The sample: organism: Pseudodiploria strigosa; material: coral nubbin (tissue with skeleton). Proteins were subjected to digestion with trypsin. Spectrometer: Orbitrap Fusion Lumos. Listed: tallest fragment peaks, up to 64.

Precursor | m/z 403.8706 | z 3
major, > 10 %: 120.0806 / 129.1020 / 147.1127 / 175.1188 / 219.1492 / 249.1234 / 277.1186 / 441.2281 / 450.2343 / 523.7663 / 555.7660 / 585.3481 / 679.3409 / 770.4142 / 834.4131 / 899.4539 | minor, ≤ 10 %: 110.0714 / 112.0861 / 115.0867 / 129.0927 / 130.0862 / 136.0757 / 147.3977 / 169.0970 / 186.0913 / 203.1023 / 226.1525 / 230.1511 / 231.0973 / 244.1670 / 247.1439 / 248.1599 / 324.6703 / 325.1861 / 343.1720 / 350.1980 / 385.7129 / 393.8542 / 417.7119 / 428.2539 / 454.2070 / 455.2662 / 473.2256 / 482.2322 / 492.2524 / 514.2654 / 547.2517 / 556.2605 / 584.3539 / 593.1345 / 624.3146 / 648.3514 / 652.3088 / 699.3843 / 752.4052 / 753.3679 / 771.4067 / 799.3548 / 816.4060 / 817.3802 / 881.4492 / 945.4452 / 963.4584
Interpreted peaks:
147.1127 → y1 +K
248.1599 → y2 +T
492.2524 → y4 +P(ox)M
648.3514 → y5 +R
834.4131 → y7 +GE
417.7119 → y7^2+
963.4584 → y8 +E
482.2322 → y8^2+
555.7660 → y9^2+ +F
247.1439 → b2 +VF
129.1020 → y1-18
130.0862 → y1-17
230.1511 → y2-18
816.4060 → y7-18
817.3802 → y7-17
945.4452 → y8-18
473.2256 → y8-18^2+
547.2517 → y9-17^2+
219.1492 → a2
249.1234 → internal FE-28
277.1186 → internal FE
343.1720 → internal GER
112.0861 → imm. R-17
120.0806 → imm. F
Shortlist:
  VFEGERP(ox)MTK [about even, 55%]
  VFEGERPM(ox)TK [about even, 40%]
Localization is not certain.